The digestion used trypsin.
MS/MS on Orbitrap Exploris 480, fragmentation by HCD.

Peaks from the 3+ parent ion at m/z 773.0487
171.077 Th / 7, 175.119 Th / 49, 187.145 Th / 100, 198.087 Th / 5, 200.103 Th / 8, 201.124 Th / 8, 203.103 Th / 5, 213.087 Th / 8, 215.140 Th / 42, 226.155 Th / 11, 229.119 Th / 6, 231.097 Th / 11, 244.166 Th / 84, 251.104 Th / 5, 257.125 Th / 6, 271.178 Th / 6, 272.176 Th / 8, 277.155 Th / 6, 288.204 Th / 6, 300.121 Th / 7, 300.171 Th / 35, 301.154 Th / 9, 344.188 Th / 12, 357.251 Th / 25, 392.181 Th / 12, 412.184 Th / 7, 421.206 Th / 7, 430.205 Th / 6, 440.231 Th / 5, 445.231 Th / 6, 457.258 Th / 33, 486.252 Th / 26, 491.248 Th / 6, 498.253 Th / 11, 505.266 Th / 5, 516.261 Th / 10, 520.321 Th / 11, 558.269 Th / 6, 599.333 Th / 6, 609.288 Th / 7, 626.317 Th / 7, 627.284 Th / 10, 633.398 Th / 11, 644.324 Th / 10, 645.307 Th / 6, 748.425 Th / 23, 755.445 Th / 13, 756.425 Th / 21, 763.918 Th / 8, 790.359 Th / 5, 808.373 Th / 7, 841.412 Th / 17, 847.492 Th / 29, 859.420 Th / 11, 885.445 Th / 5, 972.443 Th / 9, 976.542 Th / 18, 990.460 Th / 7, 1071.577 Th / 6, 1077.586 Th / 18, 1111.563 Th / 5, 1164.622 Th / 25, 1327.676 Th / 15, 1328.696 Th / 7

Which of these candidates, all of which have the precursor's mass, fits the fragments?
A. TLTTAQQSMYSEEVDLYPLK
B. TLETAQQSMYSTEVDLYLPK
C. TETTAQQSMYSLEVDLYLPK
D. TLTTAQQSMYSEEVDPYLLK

The answer is TLETAQQSMYSTEVDLYLPK, option B.

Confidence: 0.99
Ion assignments: 244.166 y2 +PK; 357.251 y3 +L; 520.321 y4 +Y; 633.398 y5 +L; 748.425 y6 +D; 847.492 y7 +V; 976.542 y8 +E; 1077.586 y9 +T; 1164.622 y10 +S; 1327.676 y11 +Y; 215.140 b2 +TL; 344.188 b3 +E; 445.231 b4 +T; 516.261 b5 +A; 644.324 b6 +Q; 859.420 b8 +QS; 990.460 b9 +M; 226.155 y2-H2O; 498.253 b5-H2O; 626.317 b6-H2O; 841.412 b8-H2O; 972.443 b9-H2O; 187.145 a2; 200.103 internal AQ; 201.124 internal EV-CO; 203.103 internal ET-CO; 213.087 internal ET-H2O; 229.119 internal EV; 231.097 internal ET; 251.104 internal YS; 257.125 internal QQ; 277.155 internal LY; 301.154 internal TAQ; 392.181 internal DLY; 491.248 internal VDLY; 505.266 internal DLYL